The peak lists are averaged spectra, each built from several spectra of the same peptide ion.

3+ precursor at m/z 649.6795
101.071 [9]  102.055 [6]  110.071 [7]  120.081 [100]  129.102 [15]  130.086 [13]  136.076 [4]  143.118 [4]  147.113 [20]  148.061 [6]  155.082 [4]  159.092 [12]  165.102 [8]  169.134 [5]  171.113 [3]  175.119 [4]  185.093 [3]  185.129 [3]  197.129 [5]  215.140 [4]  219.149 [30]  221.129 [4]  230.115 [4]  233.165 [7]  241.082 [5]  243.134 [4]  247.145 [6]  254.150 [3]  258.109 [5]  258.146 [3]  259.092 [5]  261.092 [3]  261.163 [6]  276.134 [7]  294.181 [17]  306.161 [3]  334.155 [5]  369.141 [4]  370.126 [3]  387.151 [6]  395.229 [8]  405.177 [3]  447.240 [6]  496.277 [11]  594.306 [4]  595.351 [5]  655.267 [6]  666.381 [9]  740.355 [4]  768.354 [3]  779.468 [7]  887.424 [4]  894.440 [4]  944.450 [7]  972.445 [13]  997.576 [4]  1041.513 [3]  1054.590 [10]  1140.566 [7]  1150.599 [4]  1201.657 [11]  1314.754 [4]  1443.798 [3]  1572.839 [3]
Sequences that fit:
1) VFQEEIFGPVLAVTTFK + a sodium ion in place of a proton (+21.982 Da) (site open), firm
From protein: Aldehyde dehydrogenase B (aldB, P37685) | Residues: 404-420
Marked peaks: 147.113 [y1 +K], 294.181 [y2 +F], 395.229 [y3 +T], 496.277 [y4 +T], 595.351 [y5 +V], 666.381 [y6 +A], 779.468 [y7 +L], 1443.798 [y13], 1572.839 [y14 +E], 247.145 [b2 +VF], 655.267 [b5 +QEE(+21.98)], 768.354 [b6 +I], 972.445 [b8 +FG], 129.102 [y1-18], 130.086 [y1-17], 219.149 [a2], 740.355 [a6], 944.450 [a8], 143.118 [internal-AV-28], 155.082 [internal-GP], 169.134 [internal-PV-28], 171.113 [internal-AV], 185.129 [internal-LA], 197.129 [internal-PV], 230.115 [internal-QE-28], 233.165 [internal-IF-28], 254.150 [internal-GPV], 258.109 [internal-QE], 261.163 [internal-IF], 276.134 [internal-FQ], 405.177 [internal-FQE], 101.071 [imm. Q], 102.055 [imm. E], 120.081 [imm. F]

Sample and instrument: This one is from Escherichia coli. Note that fragmentation was by HCD.